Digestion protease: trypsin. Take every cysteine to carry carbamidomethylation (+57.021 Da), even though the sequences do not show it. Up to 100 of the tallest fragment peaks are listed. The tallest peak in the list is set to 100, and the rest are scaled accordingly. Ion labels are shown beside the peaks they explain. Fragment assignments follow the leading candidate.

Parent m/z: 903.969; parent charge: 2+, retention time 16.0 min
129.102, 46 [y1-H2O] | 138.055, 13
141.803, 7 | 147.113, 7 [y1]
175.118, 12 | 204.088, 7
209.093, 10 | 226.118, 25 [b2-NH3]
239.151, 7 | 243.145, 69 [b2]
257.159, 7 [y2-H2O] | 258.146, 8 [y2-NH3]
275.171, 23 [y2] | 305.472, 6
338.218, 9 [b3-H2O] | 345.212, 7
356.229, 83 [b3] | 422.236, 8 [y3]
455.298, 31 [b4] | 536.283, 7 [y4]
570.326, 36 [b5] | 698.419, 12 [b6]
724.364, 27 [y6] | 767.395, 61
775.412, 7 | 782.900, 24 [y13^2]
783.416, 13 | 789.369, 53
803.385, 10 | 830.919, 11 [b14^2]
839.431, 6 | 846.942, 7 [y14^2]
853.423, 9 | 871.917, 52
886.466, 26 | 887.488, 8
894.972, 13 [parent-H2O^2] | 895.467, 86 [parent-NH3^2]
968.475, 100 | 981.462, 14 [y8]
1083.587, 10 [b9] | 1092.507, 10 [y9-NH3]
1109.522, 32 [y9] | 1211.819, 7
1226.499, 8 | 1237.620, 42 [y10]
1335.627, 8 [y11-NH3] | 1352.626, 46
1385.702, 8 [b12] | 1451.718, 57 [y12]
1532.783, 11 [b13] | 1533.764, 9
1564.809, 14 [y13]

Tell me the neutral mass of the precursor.
From (m/z − 1.00728) × 2 we get 1805.923 Da.

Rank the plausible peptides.
1. NKIVDKQQESTNFQK: 99%

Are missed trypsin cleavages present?
2, C-terminal to K2 and K6.

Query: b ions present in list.
b2, b3, b4, b5, b6, b9, b12, b13 and b14.

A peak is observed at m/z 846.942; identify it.
m/z 846.942 = y14^2; the last 14 residues (KIVDKQQESTNFQK), charge 2+.

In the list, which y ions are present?
y1, y2, y3, y4, y6, y8, y9, y10, y12, y13 and y14.